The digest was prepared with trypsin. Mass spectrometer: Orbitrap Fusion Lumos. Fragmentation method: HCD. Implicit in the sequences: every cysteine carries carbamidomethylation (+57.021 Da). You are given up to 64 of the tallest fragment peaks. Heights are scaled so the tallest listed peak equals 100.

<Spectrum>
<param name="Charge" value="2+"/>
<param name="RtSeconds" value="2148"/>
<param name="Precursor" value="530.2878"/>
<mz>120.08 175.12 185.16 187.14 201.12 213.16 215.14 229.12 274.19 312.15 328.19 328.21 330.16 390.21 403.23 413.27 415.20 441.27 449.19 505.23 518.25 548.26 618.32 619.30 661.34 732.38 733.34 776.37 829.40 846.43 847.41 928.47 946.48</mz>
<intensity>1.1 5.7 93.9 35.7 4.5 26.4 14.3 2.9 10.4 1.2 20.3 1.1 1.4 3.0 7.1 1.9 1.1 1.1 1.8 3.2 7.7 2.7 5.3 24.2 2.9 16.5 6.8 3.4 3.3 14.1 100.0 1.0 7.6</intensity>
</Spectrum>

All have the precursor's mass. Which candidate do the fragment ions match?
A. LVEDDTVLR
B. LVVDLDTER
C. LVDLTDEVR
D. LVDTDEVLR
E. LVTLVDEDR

C

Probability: 99%
Ion assignments: y1 = 175.12; a2 = 185.16; internal DL-CO = 201.12; b2 = 213.16; internal DL = 229.12; y2 = 274.19; internal DLT-H2O = 312.15; b3 = 328.19; internal DLT = 330.16; y3 = 403.23; a4 = 413.27; y7-H2O++ = 415.20; b4 = 441.27; y4 = 518.25; y5 = 619.30; y6 = 732.38; y7-H2O = 829.40; y7 = 847.41; y8-H2O = 928.47; y8 = 946.48
Probably co-isolated: TLLDIDNTR/2 at m/z 530.78, with b2 = 215.14; y3 = 390.21; y4 = 505.23; y5 = 618.32; y6 = 733.34; y7 = 846.43